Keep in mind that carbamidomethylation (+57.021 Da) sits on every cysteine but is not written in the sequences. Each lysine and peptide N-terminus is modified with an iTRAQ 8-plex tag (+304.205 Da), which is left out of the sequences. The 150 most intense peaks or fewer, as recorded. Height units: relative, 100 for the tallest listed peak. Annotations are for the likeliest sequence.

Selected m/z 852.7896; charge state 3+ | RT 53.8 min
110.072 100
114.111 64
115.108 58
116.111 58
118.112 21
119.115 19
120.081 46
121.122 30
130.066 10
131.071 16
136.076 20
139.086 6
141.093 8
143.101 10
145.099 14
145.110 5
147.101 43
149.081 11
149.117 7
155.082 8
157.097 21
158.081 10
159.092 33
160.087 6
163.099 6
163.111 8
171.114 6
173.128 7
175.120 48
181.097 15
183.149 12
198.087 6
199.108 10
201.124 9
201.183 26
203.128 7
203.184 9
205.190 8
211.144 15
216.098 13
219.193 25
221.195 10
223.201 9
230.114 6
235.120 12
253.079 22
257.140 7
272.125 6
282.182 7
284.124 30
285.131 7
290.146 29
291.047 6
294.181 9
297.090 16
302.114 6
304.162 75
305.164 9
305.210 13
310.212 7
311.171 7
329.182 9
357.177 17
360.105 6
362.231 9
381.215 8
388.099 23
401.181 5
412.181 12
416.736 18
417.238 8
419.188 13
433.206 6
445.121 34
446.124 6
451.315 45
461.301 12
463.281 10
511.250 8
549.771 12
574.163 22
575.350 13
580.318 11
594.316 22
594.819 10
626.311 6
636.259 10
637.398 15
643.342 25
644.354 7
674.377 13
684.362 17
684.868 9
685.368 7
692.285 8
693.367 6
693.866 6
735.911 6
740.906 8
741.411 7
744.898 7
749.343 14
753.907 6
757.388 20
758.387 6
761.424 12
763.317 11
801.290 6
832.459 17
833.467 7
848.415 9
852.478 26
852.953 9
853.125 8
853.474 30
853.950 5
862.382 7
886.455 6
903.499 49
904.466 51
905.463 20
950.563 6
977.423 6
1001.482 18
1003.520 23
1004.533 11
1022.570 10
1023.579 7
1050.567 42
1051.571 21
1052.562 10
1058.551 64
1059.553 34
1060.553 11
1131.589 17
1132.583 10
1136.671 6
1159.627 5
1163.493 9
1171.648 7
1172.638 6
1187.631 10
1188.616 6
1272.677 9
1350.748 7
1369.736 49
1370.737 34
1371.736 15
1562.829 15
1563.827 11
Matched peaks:
175.12,y(1)
290.15,y(2)
636.26,y(6)
749.34,y(7)
848.42,y(8)
1058.55,y(10)
1171.65,y(11)
1272.68,y(12)
1369.74,y(13)
753.91,y(14)²⁺
362.23,b(1)
461.30,b(2)
575.35,b(3)
761.42,b(4)
832.46,b(5)
903.50,b(6)
1050.57,b(7)
1187.63,b(8)
594.32,b(8)²⁺
693.37,b(10)²⁺
744.90,y(14)-H2O²⁺
684.36,b(10)-H2O²⁺
740.91,b(11)-H2O²⁺
1022.57,a(7)
1159.63,a(8)
310.21,internal PLV
110.07,immonium H
159.09,immonium W
114.11,tag reporter
115.11,tag reporter
116.11,tag reporter
118.11,tag reporter
119.12,tag reporter
121.12,tag reporter
594.82,b(8)²⁺+i
684.87,b(10)-H2O²⁺+i
685.37,b(10)-H2O²⁺+2i
693.87,b(10)²⁺+i
741.41,b(11)-H2O²⁺+i
833.47,b(5)+i
1023.58,a(7)+i
1051.57,b(7)+i
1059.55,y(10)+i
1060.55,y(10)+2i
1370.74,y(13)+i
1371.74,y(13)+2i
Rank 1: GVNWAAFHPTLPLVISGSDDR, very strong, 99%
Formula: C109[13C]7H178N31[15N]O33 | Precursor mass error: +1.2 ppm | Explained intensity: 43% | Bonds covered: 16 of 20 | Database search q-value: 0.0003 | Precursor neutral mass: 2555.347 Da | Order not fixed by the main ion series: P12-L13, S16-D19

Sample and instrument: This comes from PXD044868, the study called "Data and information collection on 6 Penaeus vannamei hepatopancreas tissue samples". The sample derives from Penaeus vannamei. The sample: material: hepatopancreas; treatment: white spot syndrome virus infection; time: 12 h post infection. Proteolysis was carried out with trypsin. MS used: Q Exactive HF.